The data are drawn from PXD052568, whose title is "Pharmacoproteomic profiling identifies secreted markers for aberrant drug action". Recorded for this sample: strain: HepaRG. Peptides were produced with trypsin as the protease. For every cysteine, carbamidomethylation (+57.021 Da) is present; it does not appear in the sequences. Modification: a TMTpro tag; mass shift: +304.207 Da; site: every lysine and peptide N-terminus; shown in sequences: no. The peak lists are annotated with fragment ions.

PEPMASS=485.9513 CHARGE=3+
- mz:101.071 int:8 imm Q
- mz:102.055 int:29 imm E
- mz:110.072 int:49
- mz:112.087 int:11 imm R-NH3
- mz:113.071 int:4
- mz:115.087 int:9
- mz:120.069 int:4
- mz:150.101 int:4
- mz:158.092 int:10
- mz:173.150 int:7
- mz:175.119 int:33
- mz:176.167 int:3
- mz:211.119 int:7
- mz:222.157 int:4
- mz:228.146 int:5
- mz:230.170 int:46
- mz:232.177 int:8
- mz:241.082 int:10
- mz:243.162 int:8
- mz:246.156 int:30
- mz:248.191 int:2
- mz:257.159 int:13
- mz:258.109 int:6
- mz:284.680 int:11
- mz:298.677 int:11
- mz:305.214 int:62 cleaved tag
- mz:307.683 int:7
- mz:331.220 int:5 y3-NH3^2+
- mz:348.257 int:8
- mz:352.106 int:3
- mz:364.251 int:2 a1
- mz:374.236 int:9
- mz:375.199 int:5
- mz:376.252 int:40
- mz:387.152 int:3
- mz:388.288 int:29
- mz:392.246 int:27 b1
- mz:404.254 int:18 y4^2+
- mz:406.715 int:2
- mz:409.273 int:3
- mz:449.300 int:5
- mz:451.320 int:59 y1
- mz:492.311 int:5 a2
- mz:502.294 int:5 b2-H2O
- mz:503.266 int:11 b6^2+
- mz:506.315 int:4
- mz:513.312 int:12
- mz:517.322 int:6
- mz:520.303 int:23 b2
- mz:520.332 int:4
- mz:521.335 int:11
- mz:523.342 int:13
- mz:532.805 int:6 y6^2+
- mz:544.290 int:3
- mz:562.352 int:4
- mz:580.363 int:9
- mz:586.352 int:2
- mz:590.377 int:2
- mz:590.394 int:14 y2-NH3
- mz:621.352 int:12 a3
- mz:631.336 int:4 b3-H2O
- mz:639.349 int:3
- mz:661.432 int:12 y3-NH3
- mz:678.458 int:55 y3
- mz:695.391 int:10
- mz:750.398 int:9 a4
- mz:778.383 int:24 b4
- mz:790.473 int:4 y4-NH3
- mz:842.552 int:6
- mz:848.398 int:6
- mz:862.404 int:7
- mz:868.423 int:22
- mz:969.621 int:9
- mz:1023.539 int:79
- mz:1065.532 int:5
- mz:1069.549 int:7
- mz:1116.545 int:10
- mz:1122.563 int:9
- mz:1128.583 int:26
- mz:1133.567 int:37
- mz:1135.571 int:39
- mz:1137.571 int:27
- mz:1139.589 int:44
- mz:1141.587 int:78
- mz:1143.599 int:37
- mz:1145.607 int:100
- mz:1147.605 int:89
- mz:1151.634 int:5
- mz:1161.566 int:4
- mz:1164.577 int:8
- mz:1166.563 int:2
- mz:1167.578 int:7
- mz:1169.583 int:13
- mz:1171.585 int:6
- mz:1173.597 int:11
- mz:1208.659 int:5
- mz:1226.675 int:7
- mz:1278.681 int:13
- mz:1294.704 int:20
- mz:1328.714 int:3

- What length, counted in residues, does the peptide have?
  Peptide length = 7 residues.

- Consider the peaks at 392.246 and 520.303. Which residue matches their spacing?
  Delta = 128.057; match: glutamine (Q) (residue mass 128.059).

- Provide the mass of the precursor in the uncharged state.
  1454.832 Da; that is (m/z − 1.00728) times 3.

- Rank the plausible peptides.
  SQEEARK (confidence 0.95)

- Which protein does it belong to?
  Apoptotic chromatin condensation inducer in the nucleus (ACIN1, Q9UKV3), residues 343 to 349.

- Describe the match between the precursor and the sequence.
  The error is -1.2 ppm, given a calculated m/z of 485.9519.